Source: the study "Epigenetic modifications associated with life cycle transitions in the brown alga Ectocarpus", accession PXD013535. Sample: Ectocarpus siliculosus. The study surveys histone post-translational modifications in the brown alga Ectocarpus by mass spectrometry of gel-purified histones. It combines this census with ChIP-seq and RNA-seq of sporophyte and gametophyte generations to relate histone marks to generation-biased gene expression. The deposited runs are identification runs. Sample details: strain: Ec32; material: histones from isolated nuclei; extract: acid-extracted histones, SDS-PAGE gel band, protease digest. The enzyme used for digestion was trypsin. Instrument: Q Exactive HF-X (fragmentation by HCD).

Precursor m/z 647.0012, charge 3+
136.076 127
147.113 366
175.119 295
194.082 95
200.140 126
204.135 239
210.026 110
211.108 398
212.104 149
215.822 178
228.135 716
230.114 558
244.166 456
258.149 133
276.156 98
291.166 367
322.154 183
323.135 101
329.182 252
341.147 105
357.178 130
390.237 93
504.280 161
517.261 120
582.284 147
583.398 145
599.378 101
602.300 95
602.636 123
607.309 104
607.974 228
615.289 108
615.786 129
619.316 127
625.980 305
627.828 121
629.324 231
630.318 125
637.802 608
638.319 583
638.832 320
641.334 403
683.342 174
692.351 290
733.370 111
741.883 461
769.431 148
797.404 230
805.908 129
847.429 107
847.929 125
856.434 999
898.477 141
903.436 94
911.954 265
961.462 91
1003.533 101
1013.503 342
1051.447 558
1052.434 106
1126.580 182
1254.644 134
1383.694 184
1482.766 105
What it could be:
1) VQTQVEQIDEKHNVSGK (confident)
PTMs: none
Calculated mass: 1937.9807 Da
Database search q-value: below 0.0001
From protein: RRM domain-containing protein (Esi_0086_0042, D7G7Z1)
Location: 174-190
Stretches of unproven order: V1-Q2
Fragment matches: y1 +K = 147.11; y2 +G = 204.14; y3 +S = 291.17; y4 +V = 390.24; y5 +N = 504.28; y6 +H = 641.33; y7 +K = 769.43; y8 +E = 898.48; y9 +D = 1013.50; y10 +I = 1126.58; y11 +Q = 1254.64; y11^2 = 627.83; y12 +E = 1383.69; y12^2 = 692.35; y13 +V = 1482.77; y13^2 = 741.88; y14^2 +Q = 805.91; y15^2 +T = 856.43; b2 +VQ = 228.14; b3 +T = 329.18; y11-NH3^2 = 619.32; y12-H2O^2 = 683.34; y13-NH3^2 = 733.37; y14-NH3^2 = 797.40; y15-H2O^2 = 847.43; y15-NH3^2 = 847.93; y16-NH3^2 = 911.95; b2-NH3 = 211.11; a2 = 200.14; internal QT-H2O = 212.10; internal QT = 230.11; internal QVE = 357.18